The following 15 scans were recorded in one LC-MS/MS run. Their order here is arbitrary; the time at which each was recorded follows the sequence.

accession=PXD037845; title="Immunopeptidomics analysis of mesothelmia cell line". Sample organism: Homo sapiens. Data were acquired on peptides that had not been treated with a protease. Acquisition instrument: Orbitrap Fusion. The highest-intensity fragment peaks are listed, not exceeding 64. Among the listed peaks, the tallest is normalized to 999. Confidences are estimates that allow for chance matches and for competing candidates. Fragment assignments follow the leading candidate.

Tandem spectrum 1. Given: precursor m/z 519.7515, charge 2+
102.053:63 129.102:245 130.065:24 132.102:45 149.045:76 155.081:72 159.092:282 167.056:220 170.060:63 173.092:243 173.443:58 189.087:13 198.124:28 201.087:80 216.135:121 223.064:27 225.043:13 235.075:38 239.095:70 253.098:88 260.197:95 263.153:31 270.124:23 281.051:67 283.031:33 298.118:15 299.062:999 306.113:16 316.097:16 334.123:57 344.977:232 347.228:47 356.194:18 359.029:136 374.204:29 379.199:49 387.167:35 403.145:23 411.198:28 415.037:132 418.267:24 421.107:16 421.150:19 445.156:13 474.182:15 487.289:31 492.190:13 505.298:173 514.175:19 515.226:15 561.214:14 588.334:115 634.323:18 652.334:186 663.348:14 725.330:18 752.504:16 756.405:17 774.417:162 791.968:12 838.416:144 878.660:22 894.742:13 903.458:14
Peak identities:
| m/z | ion |
|---|---|
| 159.092 | immonium W |
| 173.092 | a2 |
| 652.334 | y6 |
| 505.298 | y5 |
| 774.417 | y7-CH4SO |
| 838.416 | y7 |
| 588.334 | y6-CH4SO |
| 260.197 | y2 |
| 201.087 | b2 |
| 347.228 | y3 |
| 132.102 | y1 |
| 387.167 | b3 |
| 487.289 | y5-H2O |
| 374.204 | internal-SASK |
| 411.198 | y7-NH3++ |
| 418.267 | y4 |
| 634.323 | y6-H2O |
| 306.113 | internal-M[Oxidation]SA |
| 903.458 | y8-CH4SO |
| 492.190 | internal-WM[Oxidation]SA |
Best match: AEWM[Oxidation]SASKI
Match probability: 99%
Retention time: 37.0 min

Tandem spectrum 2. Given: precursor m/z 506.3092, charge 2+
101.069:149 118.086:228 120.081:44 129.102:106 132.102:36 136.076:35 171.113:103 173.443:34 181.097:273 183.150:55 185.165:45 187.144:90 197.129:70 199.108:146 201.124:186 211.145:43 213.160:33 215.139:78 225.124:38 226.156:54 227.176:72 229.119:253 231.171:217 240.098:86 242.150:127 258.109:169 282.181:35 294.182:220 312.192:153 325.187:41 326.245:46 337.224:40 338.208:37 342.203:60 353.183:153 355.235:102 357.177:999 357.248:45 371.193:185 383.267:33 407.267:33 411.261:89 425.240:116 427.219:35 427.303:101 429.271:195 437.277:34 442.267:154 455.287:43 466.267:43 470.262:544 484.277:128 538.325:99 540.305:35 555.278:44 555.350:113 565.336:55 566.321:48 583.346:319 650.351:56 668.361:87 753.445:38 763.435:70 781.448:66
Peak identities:
| m/z | ion |
|---|---|
| 357.177 | b3 |
| 470.262 | b4 |
| 583.346 | b5 |
| 181.097 | internal-PT-H2O |
| 229.119 | b2 |
| 118.086 | y1 |
| 294.182 | internal-LPT-H2O |
| 231.171 | y2 |
| 429.271 | y4 |
| 201.124 | a2 |
| 371.193 | internal-EQI |
| 258.109 | internal-EQ |
| 442.267 | a4 |
| 312.192 | internal-LPT |
| 353.183 | internal-EQI-H2O |
| 101.069 | immonium Q |
| 199.108 | internal-PT |
| 484.277 | internal-EQIL |
| 242.150 | internal-QI |
| 555.350 | a5 |
| 171.113 | internal-PT-CO |
| 355.235 | internal-QIL |
| 187.144 | internal-TL-CO |
| 411.261 | y4-H2O |
| 240.098 | internal-EQ-H2O |
| 215.139 | internal-TL |
| 227.176 | internal-IL |
| 763.435 | b7-H2O |
| 197.129 | internal-TL-H2O |
| 781.448 | b7 |
| 565.336 | b5-H2O |
| 183.150 | internal-LP-CO |
| 566.321 | b5-NH3 |
| 211.145 | internal-LP |
| 213.160 | y2-H2O |
Best match: VEQILPTLV
Match probability: 99%
Retention time: 88.8 min

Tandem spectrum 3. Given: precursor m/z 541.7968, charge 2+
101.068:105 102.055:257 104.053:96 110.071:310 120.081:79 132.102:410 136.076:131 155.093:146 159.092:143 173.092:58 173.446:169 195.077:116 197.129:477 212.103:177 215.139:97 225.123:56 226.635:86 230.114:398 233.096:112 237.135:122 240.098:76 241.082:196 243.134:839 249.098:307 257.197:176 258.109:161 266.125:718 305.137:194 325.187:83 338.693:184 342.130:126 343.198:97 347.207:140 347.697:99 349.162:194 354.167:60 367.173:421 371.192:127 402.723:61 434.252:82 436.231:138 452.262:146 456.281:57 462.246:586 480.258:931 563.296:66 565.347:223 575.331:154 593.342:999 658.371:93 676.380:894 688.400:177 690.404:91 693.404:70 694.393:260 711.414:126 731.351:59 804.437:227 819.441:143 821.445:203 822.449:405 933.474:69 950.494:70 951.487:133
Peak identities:
| m/z | ion |
|---|---|
| 593.342 | b5 |
| 480.258 | b4 |
| 676.380 | b6-H2O |
| 243.134 | y2-H2O |
| 266.125 | b2 |
| 462.246 | b4-H2O |
| 197.129 | internal-TI-H2O |
| 367.173 | b3 |
| 132.102 | y1 |
| 822.449 | b7 |
| 230.114 | internal-QT |
| 110.071 | immonium H |
| 249.098 | b2-NH3 |
| 694.393 | b6 |
| 102.055 | immonium E |
| 804.437 | b7-H2O |
| 565.347 | a5 |
| 349.162 | b3-H2O |
| 338.693 | b6-H2O++ |
| 212.103 | internal-QT-H2O |
| 258.109 | internal-QE |
| 575.331 | b5-H2O |
| 452.262 | a4 |
| 951.487 | b8 |
| 371.192 | y3-H2O |
| 347.697 | b6++ |
| 343.198 | internal-QTI |
| 215.139 | internal-TI |
| 325.187 | internal-QTI-H2O |
| 240.098 | internal-QE-H2O |
| 933.474 | b8-H2O |
| 402.723 | b7-H2O++ |
| 456.281 | internal-QTIL |
Best match: HQTILTQEL
Match probability: 99%
Retention time: 50.0 min

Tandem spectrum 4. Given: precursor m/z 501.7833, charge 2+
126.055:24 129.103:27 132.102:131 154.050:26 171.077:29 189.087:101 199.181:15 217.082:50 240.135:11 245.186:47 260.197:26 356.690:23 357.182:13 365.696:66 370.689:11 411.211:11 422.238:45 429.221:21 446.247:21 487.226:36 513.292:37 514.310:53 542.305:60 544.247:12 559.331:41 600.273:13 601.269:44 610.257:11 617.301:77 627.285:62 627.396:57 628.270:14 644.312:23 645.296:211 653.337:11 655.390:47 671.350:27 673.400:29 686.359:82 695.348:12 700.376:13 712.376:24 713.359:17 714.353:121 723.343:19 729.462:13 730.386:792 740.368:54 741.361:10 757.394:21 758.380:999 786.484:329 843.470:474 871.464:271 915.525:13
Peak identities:
| m/z | ion |
|---|---|
| 758.380 | b8 |
| 730.386 | a8 |
| 843.470 | a9 |
| 786.484 | y8 |
| 871.464 | b9 |
| 645.296 | b7 |
| 132.102 | y1 |
| 189.087 | a2 |
| 617.301 | a7 |
| 627.285 | b7-H2O |
| 740.368 | b8-H2O |
| 217.082 | b2 |
| 245.186 | y2 |
| 487.226 | b5 |
| 628.270 | b7-NH3 |
| 729.462 | y7 |
| 915.525 | y9 |
| 544.247 | b6 |
| 370.689 | b8-H2O++ |
Best match: SEGGRGTLII
Match probability: 99%
Retention time: 44.2 min

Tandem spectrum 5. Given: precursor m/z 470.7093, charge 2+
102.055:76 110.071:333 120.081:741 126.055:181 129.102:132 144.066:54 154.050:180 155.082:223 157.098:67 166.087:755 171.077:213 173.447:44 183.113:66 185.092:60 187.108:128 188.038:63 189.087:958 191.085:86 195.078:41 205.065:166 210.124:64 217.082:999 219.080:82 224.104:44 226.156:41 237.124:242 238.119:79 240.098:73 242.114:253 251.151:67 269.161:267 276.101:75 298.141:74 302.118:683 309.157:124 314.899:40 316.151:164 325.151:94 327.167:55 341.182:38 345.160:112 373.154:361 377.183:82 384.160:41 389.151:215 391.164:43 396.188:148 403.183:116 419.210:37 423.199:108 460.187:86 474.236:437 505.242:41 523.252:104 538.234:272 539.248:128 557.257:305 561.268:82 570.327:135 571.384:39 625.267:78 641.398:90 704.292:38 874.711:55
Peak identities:
| m/z | ion |
|---|---|
| 217.082 | b2 |
| 189.087 | a2 |
| 166.087 | y1 |
| 120.081 | immonium F |
| 302.118 | internal-PGM[Oxidation] |
| 474.236 | y5-CH4SO |
| 373.154 | internal-PGM[Oxidation]A |
| 557.257 | b6 |
| 538.234 | y5 |
| 242.114 | internal-SPG |
| 237.124 | y2 |
| 155.082 | internal-PG |
| 389.151 | internal-SPGM[Oxidation] |
| 205.065 | internal-GM[Oxidation] |
| 316.151 | b3 |
| 539.248 | b6-H2O |
| 187.108 | internal-VS |
| 403.183 | b4 |
| 191.085 | internal-M[Oxidation]A-CO |
| 219.080 | internal-M[Oxidation]A |
| 377.183 | y4-CH4SO |
| 561.268 | y6-CH4SO |
| 625.267 | y6 |
| 102.055 | immonium E |
| 276.101 | internal-GM[Oxidation]A |
| 298.141 | b3-H2O |
| 157.098 | internal-SP-CO |
| 185.092 | internal-SP |
| 224.104 | internal-SPG-H2O |
| 384.160 | y3 |
| 341.182 | internal-VSPG |
| 704.292 | b7 |
Best match: SEVSPGM[Oxidation]AF
Match probability: 99%
Retention time: 49.0 min

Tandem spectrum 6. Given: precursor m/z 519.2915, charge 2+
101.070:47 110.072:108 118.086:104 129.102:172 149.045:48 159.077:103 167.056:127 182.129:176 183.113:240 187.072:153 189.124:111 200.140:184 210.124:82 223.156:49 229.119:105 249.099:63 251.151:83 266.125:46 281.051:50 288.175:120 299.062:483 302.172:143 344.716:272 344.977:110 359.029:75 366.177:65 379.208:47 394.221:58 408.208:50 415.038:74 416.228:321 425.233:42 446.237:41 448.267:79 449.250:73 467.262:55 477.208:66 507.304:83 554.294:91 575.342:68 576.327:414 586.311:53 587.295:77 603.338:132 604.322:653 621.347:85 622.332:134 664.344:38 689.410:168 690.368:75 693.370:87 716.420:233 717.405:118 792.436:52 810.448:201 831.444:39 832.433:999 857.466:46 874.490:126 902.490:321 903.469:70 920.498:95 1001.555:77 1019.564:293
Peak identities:
| m/z | ion |
|---|---|
| 832.433 | b7-NH3 |
| 604.322 | b5-NH3 |
| 416.228 | b7-H2O++ |
| 902.490 | b8-H2O |
| 716.420 | b6-H2O |
| 810.448 | y7 |
| 200.140 | a2 |
| 187.072 | internal-DA |
| 302.172 | b5-H2O++ |
| 603.338 | b5-H2O |
| 717.405 | b6-NH3 |
| 189.124 | y2 |
| 110.072 | immonium H |
| 229.119 | internal-ID |
| 118.086 | y1 |
| 159.077 | internal-DA-CO |
| 920.498 | b8 |
| 554.294 | y5 |
| 621.347 | b5 |
| 507.304 | internal-KQHI |
| 251.151 | internal-HI |
| 210.124 | b2-H2O |
| 903.469 | b8-NH3 |
| 366.177 | internal-HID |
| 394.221 | internal-KQH |
| 467.262 | b4-NH3 |
| 792.436 | y7-H2O |
| 223.156 | internal-HI-CO |
| 379.208 | internal-QHI |
| 101.070 | a1 |
| 266.125 | internal-QH |
| 425.233 | b7++ |
| 831.444 | b7-H2O |
| 664.344 | y6-H2O |
Best match: QVKQHIDAV
Match probability: 99%
Retention time: 22.0 min

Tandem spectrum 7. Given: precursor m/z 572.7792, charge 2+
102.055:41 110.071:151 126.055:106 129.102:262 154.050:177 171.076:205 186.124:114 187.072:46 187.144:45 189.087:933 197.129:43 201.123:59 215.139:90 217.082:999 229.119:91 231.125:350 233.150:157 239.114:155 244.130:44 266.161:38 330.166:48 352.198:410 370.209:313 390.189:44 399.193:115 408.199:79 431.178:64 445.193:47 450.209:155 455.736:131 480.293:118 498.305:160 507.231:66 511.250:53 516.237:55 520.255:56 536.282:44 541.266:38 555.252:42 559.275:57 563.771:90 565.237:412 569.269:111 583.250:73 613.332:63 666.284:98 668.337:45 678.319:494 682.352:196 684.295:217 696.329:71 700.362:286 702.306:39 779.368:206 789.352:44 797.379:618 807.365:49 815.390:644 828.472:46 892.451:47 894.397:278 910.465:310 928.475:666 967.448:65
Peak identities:
| m/z | ion |
|---|---|
| 217.082 | b2 |
| 189.087 | a2 |
| 928.475 | y8 |
| 815.390 | y7 |
| 797.379 | y7-H2O |
| 352.198 | y3-H2O |
| 370.209 | y3 |
| 910.465 | y8-H2O |
| 700.362 | y6 |
| 894.397 | b8-H2O |
| 682.352 | y6-H2O |
| 498.305 | y4 |
| 233.150 | y2 |
| 239.114 | internal-HT |
| 110.071 | immonium H |
| 455.736 | y8-H2O++ |
| 480.293 | y4-H2O |
| 399.193 | y7-H2O++ |
| 229.119 | internal-LD |
| 563.771 | precursor-H2O++ |
| 215.139 | y2-H2O |
| 408.199 | y7++ |
| 507.231 | b9++ |
| 431.178 | internal-LDSD |
| 613.332 | y5 |
| 201.123 | internal-LD-CO |
| 520.255 | y9-H2O++ |
| 330.166 | b3 |
| 445.193 | b4 |
| 244.130 | internal-DK |
| 102.055 | immonium E |
| 266.161 | internal-KH |
Best match: SELDSDKHTI
Match probability: 99%
Retention time: 25.0 min

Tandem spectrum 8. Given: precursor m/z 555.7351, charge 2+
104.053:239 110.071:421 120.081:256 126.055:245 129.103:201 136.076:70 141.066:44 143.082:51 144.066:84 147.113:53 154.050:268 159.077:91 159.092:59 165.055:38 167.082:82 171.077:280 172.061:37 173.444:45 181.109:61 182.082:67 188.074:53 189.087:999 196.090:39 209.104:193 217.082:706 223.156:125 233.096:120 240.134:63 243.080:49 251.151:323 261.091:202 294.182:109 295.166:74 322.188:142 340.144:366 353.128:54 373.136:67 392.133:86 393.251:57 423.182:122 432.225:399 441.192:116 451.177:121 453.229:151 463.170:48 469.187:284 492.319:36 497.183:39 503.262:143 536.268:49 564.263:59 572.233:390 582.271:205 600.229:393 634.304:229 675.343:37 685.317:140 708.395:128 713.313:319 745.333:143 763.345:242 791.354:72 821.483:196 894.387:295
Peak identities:
| m/z | ion |
|---|---|
| 189.087 | a2 |
| 217.082 | b2 |
| 110.071 | immonium H |
| 432.225 | y3 |
| 340.144 | internal-MAH |
| 894.387 | y7 |
| 469.187 | internal-EMAH |
| 763.345 | y6 |
| 104.053 | immonium M |
| 634.304 | y5 |
| 453.229 | internal-MAHL |
| 503.262 | y4 |
| 745.333 | y6-H2O |
| 322.188 | internal-AHL |
| 392.133 | internal-MEM |
| 295.166 | y2 |
| 136.076 | immonium Y |
| 182.082 | y1 |
| 463.170 | internal-MEMA |
Best match: SEMEMAHLY
Match probability: 99%
Looks chimeric with: AAM[Oxidation]LDTVVFK (2+), giving b2 143.082, y1 147.113, y2 294.182, y3 393.251, y4 492.319, y6 708.395, y7 821.483
Retention time: 52.8 min

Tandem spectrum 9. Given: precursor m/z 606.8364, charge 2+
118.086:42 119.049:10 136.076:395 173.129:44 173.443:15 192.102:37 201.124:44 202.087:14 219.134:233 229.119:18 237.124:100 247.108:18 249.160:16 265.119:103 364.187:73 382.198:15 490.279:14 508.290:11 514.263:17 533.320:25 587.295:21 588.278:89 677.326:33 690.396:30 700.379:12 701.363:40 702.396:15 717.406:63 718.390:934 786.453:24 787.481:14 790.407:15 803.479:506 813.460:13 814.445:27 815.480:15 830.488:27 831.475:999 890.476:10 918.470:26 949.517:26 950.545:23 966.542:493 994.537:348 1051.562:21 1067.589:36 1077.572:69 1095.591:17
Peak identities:
| m/z | ion |
|---|---|
| 831.475 | b7 |
| 718.390 | b6 |
| 803.479 | a7 |
| 966.542 | a8 |
| 136.076 | immonium Y |
| 994.537 | b8 |
| 219.134 | y2 |
| 265.119 | internal-YT |
| 237.124 | internal-YT-CO |
| 588.278 | b5-NH3 |
| 364.187 | y3-H2O |
| 1077.572 | b9-H2O |
| 201.124 | y2-H2O |
| 118.086 | y1 |
| 701.363 | b6-NH3 |
| 1067.589 | a9 |
| 690.396 | a6 |
| 814.445 | b7-NH3 |
| 587.295 | b5-H2O |
| 247.108 | internal-YT-H2O |
| 229.119 | internal-DI |
| 1095.591 | b9 |
| 382.198 | y3 |
| 490.279 | b4 |
| 813.460 | b7-H2O |
| 700.379 | b6-H2O |
Best match: RVFSDIIYTV
Match probability: 99%
Retention time: 109.0 min

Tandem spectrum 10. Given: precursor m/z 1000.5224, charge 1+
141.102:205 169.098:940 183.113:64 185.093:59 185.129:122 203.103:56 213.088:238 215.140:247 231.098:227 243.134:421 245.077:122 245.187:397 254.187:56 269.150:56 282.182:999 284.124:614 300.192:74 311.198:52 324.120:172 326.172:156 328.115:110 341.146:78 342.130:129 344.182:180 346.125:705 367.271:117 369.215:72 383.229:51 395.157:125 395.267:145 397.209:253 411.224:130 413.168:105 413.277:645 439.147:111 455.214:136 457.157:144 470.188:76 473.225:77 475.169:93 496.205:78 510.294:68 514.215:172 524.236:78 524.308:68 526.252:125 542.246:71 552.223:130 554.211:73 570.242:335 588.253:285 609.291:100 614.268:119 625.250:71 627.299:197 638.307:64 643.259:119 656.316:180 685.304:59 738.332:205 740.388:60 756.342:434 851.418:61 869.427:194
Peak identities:
| m/z | ion |
|---|---|
| 282.182 | internal-PAL |
| 346.125 | internal-TED |
| 413.277 | y4 |
| 284.124 | internal-DPA |
| 756.342 | b7 |
| 243.134 | b2 |
| 245.187 | y2 |
| 570.242 | b5-H2O |
| 588.253 | b5 |
| 397.209 | internal-DPAL |
| 215.140 | a2 |
| 738.332 | b7-H2O |
| 869.427 | b8 |
| 344.182 | b3 |
| 324.120 | internal-EDP-H2O |
| 395.267 | y4-H2O |
| 455.214 | b4-H2O |
| 342.130 | internal-EDP |
| 328.115 | internal-TED-H2O |
| 413.168 | internal-EDPA |
| 475.169 | internal-ETED |
| 473.225 | b4 |
| 510.294 | y5-H2O |
| 851.418 | b8-H2O |
| 740.388 | y7-H2O |
| 685.304 | b6 |
Best match: LETEDPALI
Match probability: 99%
Retention time: 68.1 min

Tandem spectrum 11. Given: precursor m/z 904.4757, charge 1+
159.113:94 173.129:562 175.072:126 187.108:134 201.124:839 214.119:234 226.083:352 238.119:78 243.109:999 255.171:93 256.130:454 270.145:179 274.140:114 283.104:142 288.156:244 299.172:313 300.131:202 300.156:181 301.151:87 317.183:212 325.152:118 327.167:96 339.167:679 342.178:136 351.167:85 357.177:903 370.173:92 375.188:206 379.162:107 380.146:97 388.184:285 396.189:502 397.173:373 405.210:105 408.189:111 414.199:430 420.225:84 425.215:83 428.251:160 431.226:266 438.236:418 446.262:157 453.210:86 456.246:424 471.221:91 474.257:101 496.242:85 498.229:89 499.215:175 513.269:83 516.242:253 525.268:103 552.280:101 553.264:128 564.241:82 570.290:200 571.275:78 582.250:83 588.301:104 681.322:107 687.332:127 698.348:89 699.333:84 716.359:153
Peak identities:
| m/z | ion |
|---|---|
| 357.177 | b4-H2O |
| 201.124 | b2 |
| 173.129 | a2 |
| 256.130 | internal-VSS-H2O |
| 414.199 | y4-NH3 |
| 456.246 | b5-H2O |
| 299.172 | y3-H2O |
| 388.184 | internal-SSVN |
| 431.226 | y4 |
| 288.156 | b3 |
| 317.183 | y3 |
| 375.188 | b4 |
| 300.131 | internal-NQG |
| 570.290 | b6-H2O |
| 446.262 | a5 |
| 716.359 | b7 |
| 342.178 | internal-VNQ |
| 687.332 | y7-NH3 |
| 274.140 | internal-VSS |
| 588.301 | b6 |
| 474.257 | b5 |
| 698.348 | b7-H2O |
| 301.151 | internal-SVN |
| 699.333 | b7-NH3 |
| 513.269 | y5-NH3 |
| 571.275 | b6-NH3 |
Best match: TVSSVNQGL
Match probability: 99%
Retention time: 37.8 min

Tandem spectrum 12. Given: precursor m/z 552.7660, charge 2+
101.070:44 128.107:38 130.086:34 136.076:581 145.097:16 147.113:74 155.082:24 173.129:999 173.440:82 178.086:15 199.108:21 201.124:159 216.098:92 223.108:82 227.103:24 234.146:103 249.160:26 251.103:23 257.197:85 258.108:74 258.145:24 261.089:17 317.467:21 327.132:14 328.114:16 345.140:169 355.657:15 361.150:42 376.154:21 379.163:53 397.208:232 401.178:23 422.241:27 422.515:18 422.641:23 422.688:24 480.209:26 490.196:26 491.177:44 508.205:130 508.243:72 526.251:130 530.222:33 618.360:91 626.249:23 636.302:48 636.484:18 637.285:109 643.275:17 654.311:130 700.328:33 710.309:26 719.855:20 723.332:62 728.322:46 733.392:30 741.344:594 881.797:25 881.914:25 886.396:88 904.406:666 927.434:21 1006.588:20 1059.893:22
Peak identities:
| m/z | ion |
|---|---|
| 173.129 | a2 |
| 904.406 | y7 |
| 741.344 | y6 |
| 136.076 | immonium Y |
| 397.208 | y3 |
| 345.140 | internal-SQE |
| 201.124 | b2 |
| 654.311 | y5 |
| 508.205 | internal-YSQE |
| 526.251 | y4 |
| 637.285 | y5-NH3 |
| 234.146 | y2 |
| 216.098 | internal-SQ |
| 886.396 | y7-H2O |
| 223.108 | internal-YS-CO |
| 147.113 | y1 |
| 258.108 | internal-QE |
| 508.243 | y4-H2O |
| 723.332 | y6-H2O |
| 379.163 | internal-YSQ |
| 636.302 | y5-H2O |
| 101.070 | immonium Q |
| 361.150 | internal-YSQ-H2O |
| 130.086 | y1-NH3 |
| 251.103 | internal-YS |
| 327.132 | internal-SQE-H2O |
Best match: SLYSQEYSK
Match probability: 99%
Retention time: 30.3 min

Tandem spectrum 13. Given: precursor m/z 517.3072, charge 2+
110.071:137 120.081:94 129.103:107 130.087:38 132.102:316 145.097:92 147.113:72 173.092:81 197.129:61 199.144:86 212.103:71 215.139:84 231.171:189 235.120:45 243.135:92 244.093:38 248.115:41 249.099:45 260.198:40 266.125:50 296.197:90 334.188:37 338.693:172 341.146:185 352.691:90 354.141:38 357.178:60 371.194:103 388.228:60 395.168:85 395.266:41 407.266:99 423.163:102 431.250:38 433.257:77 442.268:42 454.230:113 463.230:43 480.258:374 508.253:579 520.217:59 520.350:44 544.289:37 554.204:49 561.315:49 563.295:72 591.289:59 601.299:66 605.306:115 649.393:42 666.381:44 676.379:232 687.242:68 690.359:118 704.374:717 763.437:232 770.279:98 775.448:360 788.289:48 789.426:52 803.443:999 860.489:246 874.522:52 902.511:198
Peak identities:
| m/z | ion |
|---|---|
| 803.443 | b7 |
| 704.374 | b6 |
| 508.253 | b4 |
| 480.258 | a4 |
| 775.448 | a7 |
| 132.102 | y1 |
| 676.379 | a6 |
| 902.511 | b8 |
| 231.171 | y2 |
| 110.071 | immonium H |
| 605.306 | b5 |
| 371.194 | b3 |
| 243.135 | b2 |
| 352.691 | b6++ |
| 296.197 | internal-PVV |
| 199.144 | internal-VV |
| 395.168 | internal-EQH |
| 215.139 | a2 |
| 433.257 | internal-HPVV |
| 197.129 | internal-PV |
| 874.522 | a8 |
| 266.125 | internal-QH |
| 235.120 | internal-HP |
| 395.266 | internal-PVVV |
| 334.188 | internal-HPV |
Best match: IEQHPVVVI
Match probability: 99%
Retention time: 48.2 min

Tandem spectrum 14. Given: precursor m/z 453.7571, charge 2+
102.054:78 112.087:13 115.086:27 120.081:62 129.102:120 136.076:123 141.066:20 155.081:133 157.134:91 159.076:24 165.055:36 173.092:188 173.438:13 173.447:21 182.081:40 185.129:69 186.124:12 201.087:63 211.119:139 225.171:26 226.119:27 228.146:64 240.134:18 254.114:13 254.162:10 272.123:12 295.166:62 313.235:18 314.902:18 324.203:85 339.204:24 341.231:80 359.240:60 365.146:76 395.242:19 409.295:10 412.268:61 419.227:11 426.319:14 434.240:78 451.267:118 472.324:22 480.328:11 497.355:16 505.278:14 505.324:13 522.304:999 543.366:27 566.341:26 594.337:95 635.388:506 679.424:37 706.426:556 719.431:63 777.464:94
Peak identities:
| m/z | ion |
|---|---|
| 522.304 | y4 |
| 706.426 | y6 |
| 635.388 | y5 |
| 173.092 | a2 |
| 136.076 | immonium Y |
| 451.267 | y3 |
| 594.337 | b6-H2O |
| 777.464 | y7 |
| 157.134 | internal-AL-CO |
| 341.231 | internal-LAR |
| 102.054 | a1 |
| 434.240 | y3-NH3 |
| 185.129 | internal-AL |
| 228.146 | internal-AR |
| 201.087 | b2 |
| 295.166 | y2 |
| 412.268 | internal-ALAR |
| 182.081 | y1 |
| 505.278 | y4-NH3 |
| 112.087 | immonium R-NH3 |
| 254.114 | b3-H2O |
| 272.123 | b3 |
Best match: EAALARLY
Match probability: 99%
Retention time: 49.1 min

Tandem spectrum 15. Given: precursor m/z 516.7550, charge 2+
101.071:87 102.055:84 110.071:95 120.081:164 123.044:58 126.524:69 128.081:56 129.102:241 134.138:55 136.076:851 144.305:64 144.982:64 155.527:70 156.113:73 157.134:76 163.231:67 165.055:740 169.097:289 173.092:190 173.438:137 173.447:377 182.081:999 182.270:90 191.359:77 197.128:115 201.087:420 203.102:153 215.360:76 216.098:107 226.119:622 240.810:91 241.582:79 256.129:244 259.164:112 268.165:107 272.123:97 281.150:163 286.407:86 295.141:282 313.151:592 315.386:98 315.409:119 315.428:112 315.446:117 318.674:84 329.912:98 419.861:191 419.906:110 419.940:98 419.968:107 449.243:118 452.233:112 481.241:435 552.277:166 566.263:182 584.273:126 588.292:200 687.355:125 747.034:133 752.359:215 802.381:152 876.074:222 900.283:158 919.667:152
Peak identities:
| m/z | ion |
|---|---|
| 182.081 | y1 |
| 136.076 | immonium Y |
| 313.151 | internal-PQS |
| 481.241 | internal-PQSPA |
| 201.087 | b2 |
| 295.141 | internal-PQS-H2O |
| 256.129 | internal-SPA |
| 752.359 | b8 |
| 173.092 | a2 |
| 566.263 | b6-H2O |
| 281.150 | y2 |
| 584.273 | b6 |
| 449.243 | y4 |
| 268.165 | internal-PAV |
| 272.123 | b3 |
| 101.071 | immonium Q |
| 102.055 | immonium E |
Best match: AEAPQSPAVY
Match probability: 99%
Retention time: 43.7 min